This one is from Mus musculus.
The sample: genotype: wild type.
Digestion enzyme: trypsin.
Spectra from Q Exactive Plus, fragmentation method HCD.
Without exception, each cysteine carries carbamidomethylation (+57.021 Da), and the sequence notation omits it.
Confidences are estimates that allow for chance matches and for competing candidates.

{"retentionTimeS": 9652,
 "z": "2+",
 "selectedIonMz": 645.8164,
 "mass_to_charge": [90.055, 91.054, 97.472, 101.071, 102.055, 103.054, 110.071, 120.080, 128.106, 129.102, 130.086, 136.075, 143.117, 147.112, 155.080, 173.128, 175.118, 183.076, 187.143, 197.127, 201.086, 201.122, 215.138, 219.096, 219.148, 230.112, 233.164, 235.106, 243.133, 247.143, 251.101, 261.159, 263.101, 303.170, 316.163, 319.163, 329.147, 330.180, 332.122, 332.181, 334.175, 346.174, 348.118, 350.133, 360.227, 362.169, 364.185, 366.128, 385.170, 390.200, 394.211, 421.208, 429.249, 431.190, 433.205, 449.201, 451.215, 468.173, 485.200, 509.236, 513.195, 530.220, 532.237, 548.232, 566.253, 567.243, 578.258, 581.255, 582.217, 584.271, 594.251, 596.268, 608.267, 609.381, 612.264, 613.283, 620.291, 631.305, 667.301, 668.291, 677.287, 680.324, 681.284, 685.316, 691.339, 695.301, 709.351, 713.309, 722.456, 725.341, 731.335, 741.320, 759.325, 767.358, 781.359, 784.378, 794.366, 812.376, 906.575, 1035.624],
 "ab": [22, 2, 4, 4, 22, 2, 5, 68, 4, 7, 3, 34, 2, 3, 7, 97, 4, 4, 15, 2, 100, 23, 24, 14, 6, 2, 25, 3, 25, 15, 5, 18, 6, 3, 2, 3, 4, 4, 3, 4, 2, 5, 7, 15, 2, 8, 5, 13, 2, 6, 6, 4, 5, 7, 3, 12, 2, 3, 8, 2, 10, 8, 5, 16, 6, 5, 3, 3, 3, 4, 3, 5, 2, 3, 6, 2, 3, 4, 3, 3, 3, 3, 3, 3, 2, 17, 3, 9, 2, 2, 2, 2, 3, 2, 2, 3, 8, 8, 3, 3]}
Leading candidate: SIYSDFVFLEA, 99%
Modifications: none
Molecular formula: C62H87N11O19
Cleavages seen: 9 of 10
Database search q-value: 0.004
From protein: NADH dehydrogenase [ubiquinone] 1 alpha subcomplex subunit 10, mitochondrial (Ndufa10, Q99LC3)
Protein's organism: Mus musculus
Measured neutral mass: 1289.618 Da
Order not shown by the fragments: S1-I2
Peak assignments:
ion	m/z
y1	90.055
y2	219.096
y3	332.181
b2	201.122
b3	364.185
b4	451.215
b5	566.253
b6	713.309
b7	812.376
y2-H2O	201.086
b3-H2O	346.174
b4-H2O	433.205
b5-H2O	548.232
b6-H2O	695.301
b7-H2O	794.366
a2	173.128
a6	685.316
a7	784.378
internal-LE-CO	215.138
internal-FV-CO	219.148
internal-FL-CO	233.164
internal-DF-CO	235.106
internal-LE	243.133
internal-FV	247.143
internal-YS	251.101
internal-FL	261.159
internal-DF	263.101
internal-SDF-H2O	332.122
internal-YSD-H2O	348.118
internal-SDF	350.133
internal-VFL	360.227
internal-DFV	362.169
internal-YSD	366.128
internal-FLE	390.200
internal-FVF	394.211
internal-SDFV	449.201
internal-DFVF	509.236
internal-YSDF	513.195
imm. E	102.055
imm. F	120.080
imm. Y	136.075